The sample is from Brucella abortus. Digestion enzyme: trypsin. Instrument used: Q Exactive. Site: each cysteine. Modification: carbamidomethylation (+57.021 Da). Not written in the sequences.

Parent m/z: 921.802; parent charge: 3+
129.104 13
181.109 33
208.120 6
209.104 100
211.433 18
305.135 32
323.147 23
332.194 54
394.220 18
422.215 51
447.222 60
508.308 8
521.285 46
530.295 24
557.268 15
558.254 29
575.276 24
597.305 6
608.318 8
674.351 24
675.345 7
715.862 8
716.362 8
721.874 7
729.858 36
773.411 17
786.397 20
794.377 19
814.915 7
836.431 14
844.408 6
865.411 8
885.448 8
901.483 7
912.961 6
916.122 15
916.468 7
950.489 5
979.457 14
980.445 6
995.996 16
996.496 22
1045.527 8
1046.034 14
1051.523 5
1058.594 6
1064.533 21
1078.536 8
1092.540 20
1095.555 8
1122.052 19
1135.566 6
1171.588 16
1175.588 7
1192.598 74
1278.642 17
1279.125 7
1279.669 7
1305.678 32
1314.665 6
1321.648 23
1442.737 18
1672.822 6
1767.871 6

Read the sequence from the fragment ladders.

The precursor is at m/z 921.802, its charge is 3+, and its neutral mass is 2762.384 Da.

We read the y series from the C-terminus, starting from water plus a proton (19.018):
y 332.194: +313.176 = a gap that this step does not resolve
y 447.222: +115.028 = a mass that would fit D
y 575.276: +128.054 = Q
y 674.351: +99.075 = V
y 773.411: +99.060 = V
y 901.483: +128.072 = Q
y 1064.533: +163.050 = Y
y 1135.566: +71.033 = A
y 1192.598: +57.032 = G
y 1305.678: +113.080 = L/I
y 1442.737: +137.059 = H
From the last y ion up to MH+: 1320.65 = a gap that this step does not resolve

b fragments, read from the N-terminus, starting with one proton (1.007):
b2 209.104: +208.097 = maybe A + H; order not shown
b3 323.147: +114.043 = N
b4 422.215: +99.068 = V
b5 521.285: +99.070 = V
b6 608.318: +87.033 = S
b8 794.377: +186.059 = maybe A + D, or E + G; order not shown
b9 865.411: +71.034 = A
b 979.457: +114.046 = a mass that would fit N, or G + G
b 1092.540: +113.083 = L/I
b 1321.648: +229.108 = maybe Q + T; order not shown

The steps fix [208.097 Da]NVVS[186.059 Da]A[114.046 Da]L[229.108 Da]HLGAYQVVQ[115.028 Da][313.176 Da], where a mass stands for residues that they leave open. Read L as L or I.

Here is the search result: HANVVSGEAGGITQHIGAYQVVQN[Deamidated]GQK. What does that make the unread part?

- HA: calculated 208.096, observed 208.097
- GE: calculated 186.064, observed 186.059
- GG: calculated 114.043, observed 114.046
- TQ: calculated 229.106, observed 229.108
- N[Deamidated]: calculated 115.027, observed 115.028
- GQK: calculated 313.175, observed 313.176
Total: 2762.374 Da calculated, 2762.384 Da from the precursor.

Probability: 99%
Assigned peaks:
m/z 129.104: y1-H2O
m/z 181.109: a2
m/z 209.104: b2
m/z 305.135: b3-H2O
m/z 323.147: b3
m/z 332.194: y3
m/z 394.220: a4
m/z 422.215: b4
m/z 447.222: y4
m/z 521.285: b5
m/z 558.254: y5-NH3
m/z 575.276: y5
m/z 597.305: b13++
m/z 608.318: b6
m/z 674.351: y6
m/z 721.874: y13++
m/z 729.858: b15++
m/z 773.411: y7
m/z 786.397: b16++
m/z 794.377: b8
m/z 814.915: b17++
m/z 836.431: y15++
m/z 865.411: b9
m/z 901.483: y8
m/z 912.961: y17-NH3++
m/z 916.122: p-NH3+++
m/z 979.457: b11
m/z 995.996: b20++
m/z 996.496: b20++ iso1
m/z 1045.527: b21++
m/z 1046.034: b21++ iso1
m/z 1064.533: y9
m/z 1078.536: y21++
m/z 1092.540: b12
m/z 1122.052: y22++
m/z 1135.566: y10
m/z 1171.588: y23++
m/z 1175.588: b13-H2O
m/z 1192.598: y11
m/z 1305.678: y12
m/z 1321.648: b14
m/z 1442.737: y13
m/z 1767.871: y16-NH3